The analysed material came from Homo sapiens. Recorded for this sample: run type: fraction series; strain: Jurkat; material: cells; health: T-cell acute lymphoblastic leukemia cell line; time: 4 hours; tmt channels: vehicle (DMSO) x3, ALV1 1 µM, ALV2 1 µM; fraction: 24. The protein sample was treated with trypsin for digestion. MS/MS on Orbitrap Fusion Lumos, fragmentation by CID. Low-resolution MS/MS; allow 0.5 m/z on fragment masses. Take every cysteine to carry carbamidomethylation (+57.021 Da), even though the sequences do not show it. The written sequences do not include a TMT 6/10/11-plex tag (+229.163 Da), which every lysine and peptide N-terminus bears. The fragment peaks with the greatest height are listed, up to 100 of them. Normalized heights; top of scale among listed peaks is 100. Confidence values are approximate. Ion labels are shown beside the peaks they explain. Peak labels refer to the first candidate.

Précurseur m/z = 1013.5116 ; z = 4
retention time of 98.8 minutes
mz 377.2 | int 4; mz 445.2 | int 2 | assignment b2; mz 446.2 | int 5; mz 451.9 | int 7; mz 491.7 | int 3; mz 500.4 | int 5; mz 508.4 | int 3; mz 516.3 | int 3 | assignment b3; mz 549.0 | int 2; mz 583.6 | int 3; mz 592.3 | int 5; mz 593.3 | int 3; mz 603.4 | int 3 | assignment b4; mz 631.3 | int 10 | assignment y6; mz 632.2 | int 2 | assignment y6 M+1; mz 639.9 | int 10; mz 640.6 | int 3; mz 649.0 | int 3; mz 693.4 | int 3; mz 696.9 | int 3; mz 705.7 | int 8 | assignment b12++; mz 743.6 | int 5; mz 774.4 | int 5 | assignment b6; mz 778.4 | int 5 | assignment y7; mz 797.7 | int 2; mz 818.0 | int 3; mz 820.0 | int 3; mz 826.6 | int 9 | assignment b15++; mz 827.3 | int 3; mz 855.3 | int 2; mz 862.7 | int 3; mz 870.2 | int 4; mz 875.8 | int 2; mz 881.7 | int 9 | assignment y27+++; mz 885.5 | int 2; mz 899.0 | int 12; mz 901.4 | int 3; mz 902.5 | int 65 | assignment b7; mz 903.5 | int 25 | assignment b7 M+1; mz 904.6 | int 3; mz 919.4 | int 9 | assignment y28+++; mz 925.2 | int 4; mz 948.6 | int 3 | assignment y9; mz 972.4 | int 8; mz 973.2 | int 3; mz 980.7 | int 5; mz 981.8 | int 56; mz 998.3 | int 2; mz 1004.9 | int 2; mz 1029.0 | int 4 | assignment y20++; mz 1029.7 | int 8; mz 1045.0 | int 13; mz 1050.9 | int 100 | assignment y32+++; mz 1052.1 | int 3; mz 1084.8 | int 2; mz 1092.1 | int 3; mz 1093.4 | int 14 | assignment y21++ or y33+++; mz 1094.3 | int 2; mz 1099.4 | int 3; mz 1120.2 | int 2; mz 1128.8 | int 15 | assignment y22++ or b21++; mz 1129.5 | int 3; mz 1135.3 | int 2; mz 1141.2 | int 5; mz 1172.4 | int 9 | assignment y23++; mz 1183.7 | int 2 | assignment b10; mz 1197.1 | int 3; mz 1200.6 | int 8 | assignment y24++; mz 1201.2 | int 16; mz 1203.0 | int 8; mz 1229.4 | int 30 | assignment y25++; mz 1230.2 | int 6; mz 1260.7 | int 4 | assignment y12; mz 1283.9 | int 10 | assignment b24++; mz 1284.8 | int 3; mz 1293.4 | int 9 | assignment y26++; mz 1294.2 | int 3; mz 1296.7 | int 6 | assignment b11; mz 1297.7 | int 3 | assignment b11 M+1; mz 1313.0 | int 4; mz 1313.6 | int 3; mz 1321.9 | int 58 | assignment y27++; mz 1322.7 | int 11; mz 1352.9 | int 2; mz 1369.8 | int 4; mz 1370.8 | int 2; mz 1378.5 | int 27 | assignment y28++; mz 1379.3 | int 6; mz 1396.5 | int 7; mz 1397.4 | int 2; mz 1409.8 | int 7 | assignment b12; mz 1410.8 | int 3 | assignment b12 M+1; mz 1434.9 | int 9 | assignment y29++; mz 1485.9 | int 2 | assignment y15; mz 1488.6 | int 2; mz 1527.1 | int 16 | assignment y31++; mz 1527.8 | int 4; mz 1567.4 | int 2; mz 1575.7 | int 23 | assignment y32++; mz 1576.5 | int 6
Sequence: SQASGNQPPSILGQGGSAQNM(ox)GPRPGAPSQGLFGQPSSR 0.90
Modifications: oxidation on M21
Elemental formula: C166[13C]4H273N54[15N]O58S
Calculated monoisotopic mass: 4049.9929 Da
Error: +6.0 ppm
Bonds covered: 19 of 38
Protein: Nuclear receptor coactivator 5 (NCOA5, Q9HCD5)
Location: 477-515
Taxon: Homo sapiens
Residues whose order the peaks leave open: S1-Q2, G5-N6, P9-S10, S17-Q19, N20-R24, P25-A27, P28-Q30, G31-L32, G34-R39